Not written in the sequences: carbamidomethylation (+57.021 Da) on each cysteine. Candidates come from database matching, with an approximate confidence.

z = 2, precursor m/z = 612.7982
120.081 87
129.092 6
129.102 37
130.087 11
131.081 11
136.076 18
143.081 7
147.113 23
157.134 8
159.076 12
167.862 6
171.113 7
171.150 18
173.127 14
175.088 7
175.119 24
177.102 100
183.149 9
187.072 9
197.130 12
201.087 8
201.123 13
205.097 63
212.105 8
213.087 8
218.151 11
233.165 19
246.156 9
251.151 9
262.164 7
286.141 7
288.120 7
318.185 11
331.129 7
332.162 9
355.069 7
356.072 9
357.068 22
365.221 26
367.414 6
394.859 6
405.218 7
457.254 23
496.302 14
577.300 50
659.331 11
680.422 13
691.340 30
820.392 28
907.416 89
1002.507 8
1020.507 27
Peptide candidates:
1. GFLSENPDFAK: very high
Modifications: none; Elemental formula: C56H81N13O18; Calculated monoisotopic mass: 1223.5823 Da; Error: -0.3 ppm; Organism: Legionella pneumophila; Precursor neutral mass: 1223.582 Da; Cleavage: one end was not made by the enzyme
Identified fragments: imm F (120.081); y1-H2O (129.102); y1-NH3 (130.087); y1 (147.113); a2 (177.102); y2-NH3 (201.123); b2 (205.097); internal-NP (212.105); internal-PD (213.087); y2 (218.151); b3 (318.185); internal-SEN (331.129); y3 (365.221); b4 (405.218); y5 (577.300); y6 (691.340); y7 (820.392); y8 (907.416); y9-H2O (1002.507); y9 (1020.507)

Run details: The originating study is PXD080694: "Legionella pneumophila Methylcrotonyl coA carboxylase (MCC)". Species in the dataset: Legionella pneumophila subsp. pneumophila and Legionella pneumophila subsp. pneumophila str. Philadelphia 1. Experimental condition: strain: Philadelphia 1 (ATCC 33152); extract: StrepXT affinity purification, SDS-PAGE gel band. Digestion was done with trypsin. Acquired on Orbitrap Exploris 240.